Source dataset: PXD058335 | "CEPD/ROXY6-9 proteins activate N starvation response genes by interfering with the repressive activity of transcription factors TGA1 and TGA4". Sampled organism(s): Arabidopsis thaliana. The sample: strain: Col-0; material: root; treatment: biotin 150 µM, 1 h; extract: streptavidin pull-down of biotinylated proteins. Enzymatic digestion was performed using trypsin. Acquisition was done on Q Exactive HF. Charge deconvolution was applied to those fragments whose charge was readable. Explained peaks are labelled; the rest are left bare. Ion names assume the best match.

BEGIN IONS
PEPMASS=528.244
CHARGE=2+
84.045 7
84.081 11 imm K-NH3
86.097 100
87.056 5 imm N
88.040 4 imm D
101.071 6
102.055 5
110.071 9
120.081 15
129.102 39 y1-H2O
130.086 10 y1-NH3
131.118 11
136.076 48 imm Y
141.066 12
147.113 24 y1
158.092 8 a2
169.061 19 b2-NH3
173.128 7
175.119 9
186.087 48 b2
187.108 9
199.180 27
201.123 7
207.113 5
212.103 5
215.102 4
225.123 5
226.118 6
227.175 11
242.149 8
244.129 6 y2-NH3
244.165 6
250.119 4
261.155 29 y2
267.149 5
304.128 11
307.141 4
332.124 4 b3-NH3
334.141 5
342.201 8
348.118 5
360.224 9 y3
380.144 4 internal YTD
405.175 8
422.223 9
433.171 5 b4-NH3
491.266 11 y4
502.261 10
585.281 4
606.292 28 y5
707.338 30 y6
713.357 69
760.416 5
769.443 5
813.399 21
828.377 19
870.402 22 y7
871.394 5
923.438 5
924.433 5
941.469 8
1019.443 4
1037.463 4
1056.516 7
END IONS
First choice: ANYTDMVNK [99%]
Mods: none
Elemental formula: C44H70N12O16S
Matched intensity: 42%